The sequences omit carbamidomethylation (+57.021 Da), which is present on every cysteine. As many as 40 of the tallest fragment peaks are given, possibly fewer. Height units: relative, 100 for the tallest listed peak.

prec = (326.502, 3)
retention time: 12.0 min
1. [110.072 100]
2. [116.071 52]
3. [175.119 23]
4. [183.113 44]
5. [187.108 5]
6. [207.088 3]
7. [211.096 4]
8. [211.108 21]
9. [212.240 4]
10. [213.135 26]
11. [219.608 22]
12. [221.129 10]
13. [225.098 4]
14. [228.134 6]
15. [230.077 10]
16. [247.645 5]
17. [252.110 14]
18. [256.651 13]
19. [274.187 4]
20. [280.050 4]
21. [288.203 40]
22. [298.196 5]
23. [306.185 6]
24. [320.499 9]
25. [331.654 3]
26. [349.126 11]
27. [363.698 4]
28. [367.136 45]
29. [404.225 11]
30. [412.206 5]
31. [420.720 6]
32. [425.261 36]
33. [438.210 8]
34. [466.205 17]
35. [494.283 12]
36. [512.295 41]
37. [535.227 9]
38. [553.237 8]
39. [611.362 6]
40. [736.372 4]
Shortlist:
  HNDVSHLR: 99%
Mods: none; Chemical formula: C40H64N16O13; Calculated monoisotopic mass: 976.4839 Da; Intensity explained: 71%; From protein: 5-aminolevulinate synthase, non-specific, mitochondrial (ALAS1, P13196); Residues: 358-365; Organism: Homo sapiens; Precursor neutral mass: 976.484 Da
Labelled peaks: immonium H = 110.07; b3 = 367.14; y4 = 512.30; y2 = 288.20; y3 = 425.26; y3^2 = 213.14; y1 = 175.12; b4 = 466.21; b2 = 252.11; y4^2 = 256.65; y4-18 = 494.28; b3-18 = 349.13; internal ND = 230.08; prec-18^3 = 320.50; b5-18 = 535.23; b5 = 553.24; a4 = 438.21; y5^2 = 306.19; y5 = 611.36; y7^2 = 420.72; y7-17^2 = 412.21; y4-18^2 = 247.65; internal VS = 187.11; y6^2 = 363.70; internal SH = 225.10; internal SH-18 = 207.09

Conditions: The sample is from Homo sapiens. Recorded for this sample: strain: U2OS; material: cells; method: Q Exactive HF; fraction: F1. Digestion enzyme: trypsin. Fragmentation type: HCD.